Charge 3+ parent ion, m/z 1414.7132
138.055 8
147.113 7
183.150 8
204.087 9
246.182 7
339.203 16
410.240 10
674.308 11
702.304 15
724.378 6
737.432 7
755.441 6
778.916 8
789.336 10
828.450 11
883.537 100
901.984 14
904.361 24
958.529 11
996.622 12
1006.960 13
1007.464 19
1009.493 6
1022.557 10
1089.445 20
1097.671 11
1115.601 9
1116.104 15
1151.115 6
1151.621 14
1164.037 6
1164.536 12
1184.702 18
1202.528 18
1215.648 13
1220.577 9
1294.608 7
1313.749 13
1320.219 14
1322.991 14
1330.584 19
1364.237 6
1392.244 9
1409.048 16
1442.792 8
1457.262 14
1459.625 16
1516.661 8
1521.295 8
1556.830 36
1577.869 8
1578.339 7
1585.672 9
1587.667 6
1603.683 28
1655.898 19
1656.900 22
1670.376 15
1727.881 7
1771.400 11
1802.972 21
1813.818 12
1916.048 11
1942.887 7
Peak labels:
- y1, 147.113
- y2, 246.182
- PIQ internal, 339.203
- PIQA internal, 410.240
- a6, 674.308
- b6, 702.304
- PIQAWQ internal, 724.378
- y14++, 778.916
- b7, 789.336
- y15++, 828.450
- y8, 883.537
- y16++, 901.984
- b8, 904.361
- y17++, 958.529
- y9, 996.622
- b19++, 1006.960
- b19++ isotope, 1007.464
- y18++, 1022.557
- b10, 1089.445
- y10, 1097.671
- y19++, 1115.601
- y19++ isotope, 1116.104
- y20++, 1151.115
- y20++ isotope, 1151.621
- b21++, 1164.037
- b21++ isotope, 1164.536
- y11, 1184.702
- b11, 1202.528
- b22++, 1220.577
- y12, 1313.749
- y23++, 1320.219
- b12, 1330.584
- y25++, 1392.244
- y13, 1442.792
- b13, 1459.625
- b14, 1516.661
- y14, 1556.830
- b15-H2O, 1585.672
- b15, 1603.683
- y15, 1655.898
- y15 isotope, 1656.900
- y16, 1802.972
- b17, 1813.818
- y17, 1916.048
Peptide: YLC[Carbamidomethyl]GAHSDGQLQEGSPIQAWQLFVNEESTIPRSPTVVK 99%
PTMs: carbamidomethylation on C3 | Theoretical neutral mass: 4241.0852 Da | Precursor error: +7.7 ppm | Bond coverage: 25 of 37 | Protein match: Polymeric immunoglobulin receptor (PIGR, P01833) | Position in protein: 323-360 | Precursor neutral mass: 4241.118 Da | Order not shown by the fragments: Y1-H6, G9-Q10, P16-I17, P31-V36

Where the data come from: Organism: Homo sapiens. Conditions of this sample: material: stimulated saliva; extract: LysC and trypsin digest; method: nano-LC C18 reversed phase, Q Exactive HF, top12 DDA HCD. Digestion protease: trypsin. Precursor fragmentation: HCD.